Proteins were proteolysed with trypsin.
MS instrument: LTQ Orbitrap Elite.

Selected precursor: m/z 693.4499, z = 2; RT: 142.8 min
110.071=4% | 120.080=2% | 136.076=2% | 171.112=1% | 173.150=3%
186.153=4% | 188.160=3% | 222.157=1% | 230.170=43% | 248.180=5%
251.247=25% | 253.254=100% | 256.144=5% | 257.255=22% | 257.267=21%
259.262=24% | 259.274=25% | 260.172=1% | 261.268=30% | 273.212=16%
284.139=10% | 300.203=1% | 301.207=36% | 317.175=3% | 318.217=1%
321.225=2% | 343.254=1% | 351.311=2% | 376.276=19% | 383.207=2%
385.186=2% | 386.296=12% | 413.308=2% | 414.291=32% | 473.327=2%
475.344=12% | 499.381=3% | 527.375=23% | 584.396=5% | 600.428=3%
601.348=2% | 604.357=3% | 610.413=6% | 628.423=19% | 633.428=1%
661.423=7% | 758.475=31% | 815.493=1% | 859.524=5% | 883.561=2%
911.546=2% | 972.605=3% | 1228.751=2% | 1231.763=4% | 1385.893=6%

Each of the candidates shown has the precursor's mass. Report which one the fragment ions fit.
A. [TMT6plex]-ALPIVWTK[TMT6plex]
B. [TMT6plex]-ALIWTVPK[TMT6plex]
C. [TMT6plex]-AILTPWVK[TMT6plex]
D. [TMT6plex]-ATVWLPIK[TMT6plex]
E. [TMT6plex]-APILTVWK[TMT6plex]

[TMT6plex]-AILTPWVK[TMT6plex], listed as C.

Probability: 99%
Assignments:
| m/z | ion |
|---|---|
| 230.170 | whole tag |
| 273.212 | a1 |
| 301.207 | b1 |
| 376.276 | y1 |
| 383.207 | internal PWV |
| 385.186 | internal TPW |
| 386.296 | a2 |
| 414.291 | b2 |
| 475.344 | y2 |
| 499.381 | a3 |
| 527.375 | b3 |
| 600.428 | a4 |
| 610.413 | b4-H2O |
| 628.423 | b4 |
| 661.423 | y3 |
| 758.475 | y4 |
| 859.524 | y5 |
| 883.561 | a6 |
| 911.546 | b6 |
| 972.605 | y6 |
| 1385.893 | parent |